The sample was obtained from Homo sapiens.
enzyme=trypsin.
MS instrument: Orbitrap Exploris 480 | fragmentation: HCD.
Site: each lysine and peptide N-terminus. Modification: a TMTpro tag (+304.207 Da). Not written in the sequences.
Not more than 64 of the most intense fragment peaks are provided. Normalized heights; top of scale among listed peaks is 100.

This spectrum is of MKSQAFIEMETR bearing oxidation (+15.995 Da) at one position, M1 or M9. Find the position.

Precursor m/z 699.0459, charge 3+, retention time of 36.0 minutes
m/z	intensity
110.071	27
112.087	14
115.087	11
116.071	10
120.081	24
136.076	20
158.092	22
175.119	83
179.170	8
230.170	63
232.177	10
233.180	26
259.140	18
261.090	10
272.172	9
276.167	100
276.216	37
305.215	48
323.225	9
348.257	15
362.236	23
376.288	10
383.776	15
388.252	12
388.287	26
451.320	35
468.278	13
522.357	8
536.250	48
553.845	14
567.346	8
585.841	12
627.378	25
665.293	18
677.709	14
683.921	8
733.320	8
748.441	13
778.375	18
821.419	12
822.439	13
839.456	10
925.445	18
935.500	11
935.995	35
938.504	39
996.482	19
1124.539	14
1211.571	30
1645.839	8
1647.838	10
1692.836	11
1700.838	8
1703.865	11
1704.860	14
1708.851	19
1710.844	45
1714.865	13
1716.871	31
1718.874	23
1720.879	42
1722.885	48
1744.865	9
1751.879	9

Ion evidence (y4 at 536.250, y8 at 996.482 and y10 at 1211.571) fits M1, not M9. With the modification at M1, the peptide reads M(ox)KSQAFIEMETR.

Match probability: 0.99
Identified fragments: y1 +R = 175.119, y2 +T = 276.167, y4 +ME = 536.250, y5 +E = 665.293, y6 +I = 778.375, y7 +F = 925.445, y8 +A = 996.482, y9 +Q = 1124.539, y10 +S = 1211.571, y11++ +K = 822.439, b5++ = 585.841, y1-NH3 = 158.092, y2-NH3 = 259.140, p-CH4SO+++ = 677.709, imm(R-NH3) = 112.087, imm(F) = 120.081, cleaved tag = 305.215